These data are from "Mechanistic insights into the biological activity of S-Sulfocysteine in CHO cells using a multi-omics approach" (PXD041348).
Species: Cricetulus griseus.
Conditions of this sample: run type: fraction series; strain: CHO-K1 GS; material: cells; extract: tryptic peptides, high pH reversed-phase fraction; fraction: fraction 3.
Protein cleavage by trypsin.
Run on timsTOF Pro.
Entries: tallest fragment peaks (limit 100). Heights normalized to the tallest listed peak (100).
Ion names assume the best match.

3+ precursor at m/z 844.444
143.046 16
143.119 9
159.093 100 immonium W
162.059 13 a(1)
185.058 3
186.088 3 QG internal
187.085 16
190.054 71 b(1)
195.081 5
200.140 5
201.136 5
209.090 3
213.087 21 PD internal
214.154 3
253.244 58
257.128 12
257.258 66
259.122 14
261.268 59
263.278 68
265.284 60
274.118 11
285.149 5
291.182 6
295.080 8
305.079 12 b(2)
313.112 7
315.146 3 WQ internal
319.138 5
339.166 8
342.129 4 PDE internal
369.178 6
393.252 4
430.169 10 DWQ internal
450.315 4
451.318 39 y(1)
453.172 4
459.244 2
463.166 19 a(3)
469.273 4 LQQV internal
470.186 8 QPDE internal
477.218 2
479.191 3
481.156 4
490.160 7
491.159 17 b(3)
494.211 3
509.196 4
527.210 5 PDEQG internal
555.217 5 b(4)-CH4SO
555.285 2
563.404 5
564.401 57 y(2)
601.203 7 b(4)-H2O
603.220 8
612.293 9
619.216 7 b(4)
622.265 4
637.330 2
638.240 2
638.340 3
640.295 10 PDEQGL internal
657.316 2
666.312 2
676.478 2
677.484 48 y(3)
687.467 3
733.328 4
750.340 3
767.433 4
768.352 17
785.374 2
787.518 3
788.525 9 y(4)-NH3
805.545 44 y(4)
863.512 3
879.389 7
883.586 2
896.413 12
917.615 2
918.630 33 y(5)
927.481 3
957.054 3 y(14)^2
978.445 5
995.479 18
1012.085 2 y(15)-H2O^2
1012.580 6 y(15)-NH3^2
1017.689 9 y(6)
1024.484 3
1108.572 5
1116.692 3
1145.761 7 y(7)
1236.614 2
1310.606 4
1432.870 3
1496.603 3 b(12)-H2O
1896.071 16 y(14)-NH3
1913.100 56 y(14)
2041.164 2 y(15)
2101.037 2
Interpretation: [+42.0106]-M[+15.9949]DWQPDEQGLQQVLQLLK[+304.2071] - confident, 99%
Calculated mass: 2530.3062 Da
Bond coverage: 11 of 17
Observed mass: 2530.310 Da